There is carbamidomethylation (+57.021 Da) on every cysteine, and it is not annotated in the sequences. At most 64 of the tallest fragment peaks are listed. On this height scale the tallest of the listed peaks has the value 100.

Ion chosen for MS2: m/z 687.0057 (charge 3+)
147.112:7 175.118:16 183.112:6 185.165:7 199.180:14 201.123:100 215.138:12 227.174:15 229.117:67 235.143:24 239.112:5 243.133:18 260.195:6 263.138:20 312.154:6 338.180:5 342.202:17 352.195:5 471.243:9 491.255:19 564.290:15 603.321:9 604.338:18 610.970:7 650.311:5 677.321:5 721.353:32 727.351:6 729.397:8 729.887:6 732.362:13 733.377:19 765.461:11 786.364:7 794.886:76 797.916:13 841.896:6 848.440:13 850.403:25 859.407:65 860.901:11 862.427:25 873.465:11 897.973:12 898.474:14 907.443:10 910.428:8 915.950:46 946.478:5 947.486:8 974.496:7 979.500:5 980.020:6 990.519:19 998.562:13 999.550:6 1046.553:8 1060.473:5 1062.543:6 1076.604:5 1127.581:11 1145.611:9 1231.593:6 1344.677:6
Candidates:
- DLLEFANEHKEELGSATR: high, 99%
Calculated monoisotopic mass: 2058.0018 Da
Matched intensity: 67%
Backbone bonds with an ion: 11 of 17
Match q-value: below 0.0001
Precursor neutral mass: 2057.995 Da
Ions assigned: 175.12 -> y1, 199.18 -> int LL-CO, 201.12 -> a2, 215.14 -> int LE-CO, 227.17 -> int LL, 229.12 -> b2, 243.13 -> int LE, 342.20 -> b3, 471.24 -> b4, 491.26 -> y5, 564.29 -> y10++, 604.34 -> y6, 610.97 -> y16+++, 677.32 -> y12-NH3++, 721.35 -> y13++, 733.38 -> y7, 786.36 -> b7-NH3, 794.89 -> y14++, 850.40 -> y15-H2O++, 859.41 -> y15++, 862.43 -> y8, 907.44 -> y16-NH3++, 915.95 -> y16++, 990.52 -> y9, 1127.58 -> y10

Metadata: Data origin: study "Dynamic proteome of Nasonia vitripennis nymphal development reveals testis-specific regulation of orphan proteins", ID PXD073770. Species: Nasonia vitripennis. Proteolysis was carried out with trypsin. Measured on Q Exactive HF.